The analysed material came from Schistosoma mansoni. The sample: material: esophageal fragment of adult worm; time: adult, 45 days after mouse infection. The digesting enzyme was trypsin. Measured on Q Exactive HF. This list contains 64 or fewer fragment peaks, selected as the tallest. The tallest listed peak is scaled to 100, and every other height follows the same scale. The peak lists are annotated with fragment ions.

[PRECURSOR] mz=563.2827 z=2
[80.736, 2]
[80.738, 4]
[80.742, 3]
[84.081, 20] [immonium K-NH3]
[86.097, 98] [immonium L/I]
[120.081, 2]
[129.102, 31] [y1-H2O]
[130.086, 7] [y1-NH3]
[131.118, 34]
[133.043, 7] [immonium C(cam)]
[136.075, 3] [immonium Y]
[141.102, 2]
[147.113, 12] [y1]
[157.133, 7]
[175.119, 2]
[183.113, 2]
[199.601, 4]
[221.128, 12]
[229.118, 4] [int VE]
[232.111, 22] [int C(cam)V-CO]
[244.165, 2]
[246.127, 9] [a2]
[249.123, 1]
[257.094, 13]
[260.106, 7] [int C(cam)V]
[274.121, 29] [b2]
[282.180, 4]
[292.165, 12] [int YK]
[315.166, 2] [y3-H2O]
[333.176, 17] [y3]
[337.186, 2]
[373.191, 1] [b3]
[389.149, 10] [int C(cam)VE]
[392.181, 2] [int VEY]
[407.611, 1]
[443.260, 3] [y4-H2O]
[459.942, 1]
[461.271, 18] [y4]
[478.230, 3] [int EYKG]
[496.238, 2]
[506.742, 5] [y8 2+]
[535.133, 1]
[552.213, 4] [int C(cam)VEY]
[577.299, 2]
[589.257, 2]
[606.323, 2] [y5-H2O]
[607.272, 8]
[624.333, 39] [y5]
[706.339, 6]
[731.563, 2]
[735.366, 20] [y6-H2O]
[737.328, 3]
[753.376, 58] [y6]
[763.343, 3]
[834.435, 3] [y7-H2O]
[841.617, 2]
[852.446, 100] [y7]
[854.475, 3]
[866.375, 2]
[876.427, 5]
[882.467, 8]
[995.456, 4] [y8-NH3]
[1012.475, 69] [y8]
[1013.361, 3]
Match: IC(cam)VEYKGEK, very high
Modifications: carbamidomethylation on C2; Precursor error: -2.4 ppm; Intensity explained: 81%; Order not fixed by the main ion series: G7-E8